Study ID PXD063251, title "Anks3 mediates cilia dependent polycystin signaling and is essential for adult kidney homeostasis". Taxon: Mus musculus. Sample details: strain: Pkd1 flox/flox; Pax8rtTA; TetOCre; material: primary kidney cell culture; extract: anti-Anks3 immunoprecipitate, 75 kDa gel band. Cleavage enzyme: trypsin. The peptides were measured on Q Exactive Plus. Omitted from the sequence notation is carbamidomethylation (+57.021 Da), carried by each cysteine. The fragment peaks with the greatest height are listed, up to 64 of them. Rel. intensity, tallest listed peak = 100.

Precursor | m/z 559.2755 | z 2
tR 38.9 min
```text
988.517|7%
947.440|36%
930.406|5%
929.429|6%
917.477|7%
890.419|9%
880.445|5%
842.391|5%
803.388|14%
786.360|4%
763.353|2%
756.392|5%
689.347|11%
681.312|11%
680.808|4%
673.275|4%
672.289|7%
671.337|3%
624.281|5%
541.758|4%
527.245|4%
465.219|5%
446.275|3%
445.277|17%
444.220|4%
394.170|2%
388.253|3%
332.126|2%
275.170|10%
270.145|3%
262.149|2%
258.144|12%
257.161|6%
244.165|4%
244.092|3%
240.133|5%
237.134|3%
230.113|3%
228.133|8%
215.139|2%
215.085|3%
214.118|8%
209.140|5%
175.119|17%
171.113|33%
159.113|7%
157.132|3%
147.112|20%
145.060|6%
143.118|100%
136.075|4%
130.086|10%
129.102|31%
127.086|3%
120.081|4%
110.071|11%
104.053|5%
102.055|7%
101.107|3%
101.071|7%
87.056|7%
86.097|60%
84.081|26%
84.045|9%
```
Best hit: GLGSNEDGLQK - very strong
Modified residues: none
Chemical formula: C45H76N14O19
Theoretical neutral mass: 1116.5411 Da
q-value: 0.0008
From protein: E3 ubiquitin-protein ligase TRIM47 (Trim47, Q8C0E3)
Observed mass: 1116.536 Da
Order not fixed by the main ion series: G1-L2, E6-D7
Annotated peaks: 147.11 -> y1 | 275.17 -> y2 | 388.25 -> y3 | 445.28 -> y4 | 689.35 -> y6 | 803.39 -> y7 | 890.42 -> y8 | 947.44 -> y9 | 171.11 -> b2 | 228.13 -> b3 | 673.28 -> b7 | 129.10 -> y1-H2O | 130.09 -> y1-NH3 | 257.16 -> y2-H2O | 258.14 -> y2-NH3 | 671.34 -> y6-H2O | 786.36 -> y7-NH3 | 929.43 -> y9-H2O | 930.41 -> y9-NH3 | 465.22 -> y9-H2O++ | 143.12 -> a2 | 145.06 -> internal GS | 244.09 -> internal NE | 84.05 -> immonium E-H2O | 84.08 -> immonium K-NH3 | 86.10 -> immonium L/I | 87.06 -> immonium N | 101.07 -> immonium Q | 101.11 -> immonium K | 102.06 -> immonium E